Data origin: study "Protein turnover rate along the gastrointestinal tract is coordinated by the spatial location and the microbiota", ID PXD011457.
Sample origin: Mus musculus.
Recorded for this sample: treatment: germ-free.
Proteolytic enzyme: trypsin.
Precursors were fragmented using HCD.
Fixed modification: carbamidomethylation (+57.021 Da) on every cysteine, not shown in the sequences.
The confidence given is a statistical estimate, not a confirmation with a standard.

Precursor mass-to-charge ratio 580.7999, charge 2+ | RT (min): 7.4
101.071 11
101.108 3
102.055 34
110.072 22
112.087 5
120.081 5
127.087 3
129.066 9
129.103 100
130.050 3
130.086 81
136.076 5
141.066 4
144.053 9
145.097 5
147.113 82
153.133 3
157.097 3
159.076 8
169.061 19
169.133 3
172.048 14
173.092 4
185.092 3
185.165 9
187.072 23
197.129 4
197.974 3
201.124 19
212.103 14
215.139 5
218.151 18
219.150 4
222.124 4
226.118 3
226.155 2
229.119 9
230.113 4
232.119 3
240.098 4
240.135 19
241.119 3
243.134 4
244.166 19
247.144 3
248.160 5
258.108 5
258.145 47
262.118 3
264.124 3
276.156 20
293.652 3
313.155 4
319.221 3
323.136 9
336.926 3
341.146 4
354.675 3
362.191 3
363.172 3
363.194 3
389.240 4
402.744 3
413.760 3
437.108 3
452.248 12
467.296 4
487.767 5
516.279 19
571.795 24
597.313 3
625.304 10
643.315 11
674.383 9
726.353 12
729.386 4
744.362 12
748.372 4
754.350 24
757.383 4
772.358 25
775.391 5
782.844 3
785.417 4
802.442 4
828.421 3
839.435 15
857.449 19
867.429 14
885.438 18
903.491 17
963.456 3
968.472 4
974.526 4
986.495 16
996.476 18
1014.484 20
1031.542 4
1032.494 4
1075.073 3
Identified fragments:
y(1): 147.113
y(2): 276.156
y(3): 389.240
y(5): 674.383
y(6): 802.442
y(7): 903.491
y(7) 2+: 452.248
y(8): 974.526
y(8) 2+: 487.767
y(9): 1031.542
y(9) 2+: 516.279
b(2): 187.072
b(3): 258.108
b(6): 643.315
b(7): 772.358
b(8): 885.438
b(9): 1014.484
y(1)-H2O: 129.103
y(1)-NH3: 130.086
y(2)-H2O: 258.145
y(6)-NH3: 785.417
b(2)-H2O: 169.061
b(3)-H2O: 240.098
b(4)-H2O: 341.146
b(6)-H2O: 625.304
b(6)-H2O 2+: 313.155
b(7)-H2O: 754.350
b(8)-H2O: 867.429
b(9)-H2O: 996.476
a(1): 102.055
a(2): 159.076
a(3): 230.113
a(7): 744.362
a(8): 857.449
a(9): 986.495
precursor-H2O 2+: 571.795
int GA: 129.066
int AT-CO: 145.097
int AT: 173.092
int EI-CO: 215.139
int EI: 243.134
immonium Q: 101.071
immonium K: 101.108
immonium R-NH3: 112.087
Leading candidate: EGATQREIEK [99%]
Error: +1.7 ppm
Matched intensity: 70%
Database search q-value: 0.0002
From protein: F-BAR domain only protein 2 (Fcho2, Q3UQN2)
Position in protein: 156-165